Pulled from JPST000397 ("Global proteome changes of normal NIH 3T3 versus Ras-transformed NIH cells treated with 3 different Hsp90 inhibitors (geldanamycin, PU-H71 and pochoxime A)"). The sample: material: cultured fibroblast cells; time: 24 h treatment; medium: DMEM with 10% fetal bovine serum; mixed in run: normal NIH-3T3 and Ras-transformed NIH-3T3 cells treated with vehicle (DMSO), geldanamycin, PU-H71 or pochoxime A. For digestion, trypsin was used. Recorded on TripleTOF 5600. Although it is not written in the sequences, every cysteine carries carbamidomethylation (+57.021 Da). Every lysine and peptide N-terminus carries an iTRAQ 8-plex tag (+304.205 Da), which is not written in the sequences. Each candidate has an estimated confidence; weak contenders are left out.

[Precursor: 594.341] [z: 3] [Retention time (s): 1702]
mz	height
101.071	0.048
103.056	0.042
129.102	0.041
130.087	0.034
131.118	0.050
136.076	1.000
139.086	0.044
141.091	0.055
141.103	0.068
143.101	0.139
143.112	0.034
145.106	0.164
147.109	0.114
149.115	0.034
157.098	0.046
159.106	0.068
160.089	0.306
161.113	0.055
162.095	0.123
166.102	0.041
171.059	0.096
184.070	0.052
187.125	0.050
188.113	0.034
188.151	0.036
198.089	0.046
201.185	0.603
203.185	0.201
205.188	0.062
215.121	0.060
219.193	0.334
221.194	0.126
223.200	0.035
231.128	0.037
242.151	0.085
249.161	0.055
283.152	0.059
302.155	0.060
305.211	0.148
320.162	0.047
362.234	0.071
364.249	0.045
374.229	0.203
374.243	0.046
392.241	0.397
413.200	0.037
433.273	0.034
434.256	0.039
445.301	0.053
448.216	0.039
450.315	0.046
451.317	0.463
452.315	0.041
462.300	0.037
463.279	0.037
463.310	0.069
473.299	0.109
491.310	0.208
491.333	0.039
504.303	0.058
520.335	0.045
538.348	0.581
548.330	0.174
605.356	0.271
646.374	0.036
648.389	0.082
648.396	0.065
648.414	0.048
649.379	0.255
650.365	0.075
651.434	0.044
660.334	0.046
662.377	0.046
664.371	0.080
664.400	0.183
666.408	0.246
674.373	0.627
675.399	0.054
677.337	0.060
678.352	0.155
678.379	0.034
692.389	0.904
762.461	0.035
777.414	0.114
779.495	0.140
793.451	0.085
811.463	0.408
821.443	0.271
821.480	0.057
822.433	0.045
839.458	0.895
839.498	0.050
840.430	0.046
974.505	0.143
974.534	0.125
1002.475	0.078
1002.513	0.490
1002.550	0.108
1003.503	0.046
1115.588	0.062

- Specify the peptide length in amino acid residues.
  11 residues long.

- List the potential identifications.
  SVGGSFYLQSK, 99%

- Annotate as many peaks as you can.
  imm Q (101.071); internal VG-CO (129.102); imm Y (136.076); internal VG (157.098); internal LQ (242.151); tag ion (305.211); a(1) (364.249); b(1) (392.241); y(1) (451.317); a(2) (463.310); b(2)-H2O (473.299); b(2) (491.310); a(3) (520.335); y(2) (538.348); b(3) (548.330); b(4) (605.356); y(3)-H2O (648.396); y(3)-NH3 (649.379); y(3) (666.408); b(5)-H2O (674.373); b(5) (692.389); y(4)-NH3 (762.461); y(4) (779.495); a(6) (811.463); b(6)-H2O (821.443); b(6) (839.458); b(7) (1002.513); b(8) (1115.588)

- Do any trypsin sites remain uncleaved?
  No missed cleavages.

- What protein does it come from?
  Mitochondrial import inner membrane translocase subunit TIM16 (Pam16, Q9CQV1), residues 87 to 97 (other genes whose proteins hold it: 1).

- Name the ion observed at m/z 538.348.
  Ion y(2) is the peak at m/z 538.348: the last 2 residues (SK), charge 1+.

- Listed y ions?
  y1, y2, y3 and y4.